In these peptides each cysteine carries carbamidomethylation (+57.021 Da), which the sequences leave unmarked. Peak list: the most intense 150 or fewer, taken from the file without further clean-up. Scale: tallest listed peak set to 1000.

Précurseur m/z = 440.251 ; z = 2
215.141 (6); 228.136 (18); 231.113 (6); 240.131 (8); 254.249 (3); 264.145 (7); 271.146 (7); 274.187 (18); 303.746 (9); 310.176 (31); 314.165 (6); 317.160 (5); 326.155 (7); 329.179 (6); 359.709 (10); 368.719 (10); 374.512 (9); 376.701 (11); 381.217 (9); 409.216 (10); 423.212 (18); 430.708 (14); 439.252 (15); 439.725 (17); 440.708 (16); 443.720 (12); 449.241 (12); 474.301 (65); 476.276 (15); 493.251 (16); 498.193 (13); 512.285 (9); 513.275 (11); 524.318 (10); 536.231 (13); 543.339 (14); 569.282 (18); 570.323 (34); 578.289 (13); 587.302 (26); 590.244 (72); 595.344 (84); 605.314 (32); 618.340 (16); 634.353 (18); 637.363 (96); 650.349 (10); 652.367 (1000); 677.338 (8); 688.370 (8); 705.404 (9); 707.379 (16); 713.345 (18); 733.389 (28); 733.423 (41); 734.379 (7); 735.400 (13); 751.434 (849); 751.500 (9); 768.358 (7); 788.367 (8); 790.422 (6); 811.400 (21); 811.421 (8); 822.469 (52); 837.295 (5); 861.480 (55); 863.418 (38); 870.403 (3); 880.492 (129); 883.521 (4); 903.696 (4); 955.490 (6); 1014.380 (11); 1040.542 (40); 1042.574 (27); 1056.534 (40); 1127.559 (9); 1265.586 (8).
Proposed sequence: GAVGK(hib)AYK (probable)
Modifications: hydroxyisobutyrylation on K5 | Intensity explained: 63% | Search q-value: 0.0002 | Order not shown by the fragments: none
Peak identities:
228.136 b3
310.176 y2
381.217 y3
449.241 internal-K(hib)AY
570.323 b6
595.344 y4
652.367 y5
733.389 b7
751.434 y6
822.469 y7

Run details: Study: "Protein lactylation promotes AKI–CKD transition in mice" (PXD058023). Sample origin: Mus musculus. Experimental condition: material: kidney. The digesting enzyme was trypsin. The measurements were made on timsTOF Pro. Where isotope peaks gave a fragment's charge, it was converted to its singly charged m/z.